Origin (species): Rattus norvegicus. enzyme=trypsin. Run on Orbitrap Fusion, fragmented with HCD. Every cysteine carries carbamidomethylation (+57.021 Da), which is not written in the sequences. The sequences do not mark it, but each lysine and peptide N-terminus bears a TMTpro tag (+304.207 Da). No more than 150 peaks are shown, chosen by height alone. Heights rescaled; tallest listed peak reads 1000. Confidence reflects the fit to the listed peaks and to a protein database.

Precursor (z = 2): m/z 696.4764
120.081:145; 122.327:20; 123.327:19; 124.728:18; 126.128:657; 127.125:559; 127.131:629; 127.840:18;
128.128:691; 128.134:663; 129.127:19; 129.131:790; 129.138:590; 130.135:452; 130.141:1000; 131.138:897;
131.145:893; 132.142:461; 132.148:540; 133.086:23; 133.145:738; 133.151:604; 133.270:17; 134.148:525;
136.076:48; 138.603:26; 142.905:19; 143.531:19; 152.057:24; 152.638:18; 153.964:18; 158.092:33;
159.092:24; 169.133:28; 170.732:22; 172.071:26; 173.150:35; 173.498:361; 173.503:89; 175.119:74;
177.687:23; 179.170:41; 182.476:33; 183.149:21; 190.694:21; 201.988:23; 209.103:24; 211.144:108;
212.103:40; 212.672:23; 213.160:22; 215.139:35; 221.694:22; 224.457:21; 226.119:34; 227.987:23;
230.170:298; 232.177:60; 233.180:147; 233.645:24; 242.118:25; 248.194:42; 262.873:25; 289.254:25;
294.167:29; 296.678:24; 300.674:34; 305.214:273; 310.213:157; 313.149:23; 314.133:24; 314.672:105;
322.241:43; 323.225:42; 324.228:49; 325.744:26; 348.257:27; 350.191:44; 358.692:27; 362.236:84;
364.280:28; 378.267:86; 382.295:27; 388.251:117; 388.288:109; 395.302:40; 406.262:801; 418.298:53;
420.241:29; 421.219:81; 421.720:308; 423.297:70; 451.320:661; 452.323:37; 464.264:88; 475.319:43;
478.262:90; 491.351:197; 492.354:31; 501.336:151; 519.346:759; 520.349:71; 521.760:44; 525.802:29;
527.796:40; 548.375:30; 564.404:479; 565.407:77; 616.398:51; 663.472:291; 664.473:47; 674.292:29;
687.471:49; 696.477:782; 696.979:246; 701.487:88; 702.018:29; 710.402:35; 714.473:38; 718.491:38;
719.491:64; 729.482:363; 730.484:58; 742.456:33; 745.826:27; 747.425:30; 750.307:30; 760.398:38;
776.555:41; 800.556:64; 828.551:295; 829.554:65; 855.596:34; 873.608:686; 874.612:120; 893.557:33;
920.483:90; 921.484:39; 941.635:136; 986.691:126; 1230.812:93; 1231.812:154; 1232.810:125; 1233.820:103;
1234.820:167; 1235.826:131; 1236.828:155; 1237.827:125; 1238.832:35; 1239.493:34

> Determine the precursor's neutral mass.
That works out to 1390.938 Da: (m/z − 1.00728) × 2.

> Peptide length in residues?
Number of residues: 7.

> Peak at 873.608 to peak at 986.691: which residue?
For a gap of 113.083, the match is leucine or isoleucine (L/I), with residue mass 113.084.

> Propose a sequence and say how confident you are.
TLPLVLK
Estimated confidence: 99%

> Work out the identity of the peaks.
reporter (130.141), reporter (131.138), reporter (131.145), b1 (406.262), reporter (129.131), precursor^2 (696.477), b2 (519.346), reporter (133.145), reporter (128.128), y5 (873.608), reporter (128.134), y1 (451.320), reporter (126.128), reporter (127.131), reporter (133.151), reporter (129.138), reporter (127.125), reporter (132.148), reporter (134.148), y2 (564.404), reporter (132.142), reporter (130.135), b4 (729.482), b5 (828.551), y3 (663.472), whole tag (305.214), precursor^2+i (696.979), a2 (491.351), internal PLV (310.213), b2-18 (501.336), b6 (941.635), y6 (986.691), y5+i (874.612), internal LP (211.144), a4 (701.487), a1 (378.267), y2+i (565.407), b2+i (520.349), internal LPLV (423.297), b5+i (829.554), a5 (800.556), b4+i (730.484), b3 (616.398), precursor-18^2 (687.471), internal LPL (324.228), y3+i (664.473), y4 (776.555), y1+i (452.323), a2+i (492.354), internal LV (213.160), internal LP-28 (183.149), reporter (129.127)

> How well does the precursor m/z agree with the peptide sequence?
Calculated m/z 696.4777 implies an error of -1.9 ppm.

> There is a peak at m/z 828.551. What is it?
The ion b5 accounts for m/z 828.551: the first 5 residues (TLPLV), charge 1+.